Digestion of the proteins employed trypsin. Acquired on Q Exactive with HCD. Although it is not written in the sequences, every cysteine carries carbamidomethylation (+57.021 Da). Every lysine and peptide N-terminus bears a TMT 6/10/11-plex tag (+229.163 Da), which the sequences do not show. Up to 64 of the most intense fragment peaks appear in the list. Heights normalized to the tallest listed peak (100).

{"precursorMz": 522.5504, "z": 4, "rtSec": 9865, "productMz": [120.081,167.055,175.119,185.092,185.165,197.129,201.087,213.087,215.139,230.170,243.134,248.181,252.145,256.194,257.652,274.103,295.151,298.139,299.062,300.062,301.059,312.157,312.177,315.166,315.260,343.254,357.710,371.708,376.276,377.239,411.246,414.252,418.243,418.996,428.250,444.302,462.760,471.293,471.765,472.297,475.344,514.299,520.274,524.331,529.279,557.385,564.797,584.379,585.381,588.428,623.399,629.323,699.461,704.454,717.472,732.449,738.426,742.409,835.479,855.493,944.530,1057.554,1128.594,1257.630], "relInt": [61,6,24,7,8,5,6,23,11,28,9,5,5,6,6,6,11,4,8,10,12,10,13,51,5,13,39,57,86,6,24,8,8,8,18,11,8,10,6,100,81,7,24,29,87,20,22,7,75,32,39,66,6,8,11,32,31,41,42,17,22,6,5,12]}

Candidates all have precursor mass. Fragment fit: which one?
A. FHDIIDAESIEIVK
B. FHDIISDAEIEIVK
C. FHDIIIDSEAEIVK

Best fit: B

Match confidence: confident
Marked peaks:
immonium F: 120.081
int. AE: 201.087
int. EI-CO: 215.139
tag ion: 230.170
int. EI: 243.134
b2++: 257.652
int. SDA: 274.103
b3++: 315.166
b4++: 371.708
y1+: 376.276
b1+: 377.239
b5++: 428.250
b6-H2O++: 462.760
y6-H2O++: 471.293
b6++: 471.765
y2+: 475.344
b2+: 514.299
b7-H2O++: 520.274
b7++: 529.279
b8++: 564.797
y3+: 588.428
b3+: 629.323
y4-H2O+: 699.461
y4+: 717.472
b4+: 742.409
b5+: 855.493
b7+: 1057.554
b8+: 1128.594
b9+: 1257.630
Likely interfering peptide: LEIFPDVLVHR/3 at m/z 522.98, with y1+ 175.119, y2+ 312.177, y3+ 411.246, b2+ 472.297, y4+ 524.331, b3+ 585.381, y5+ 623.399, b4+ 732.449, y6+ 738.426, y7+ 835.479, b6+ 944.530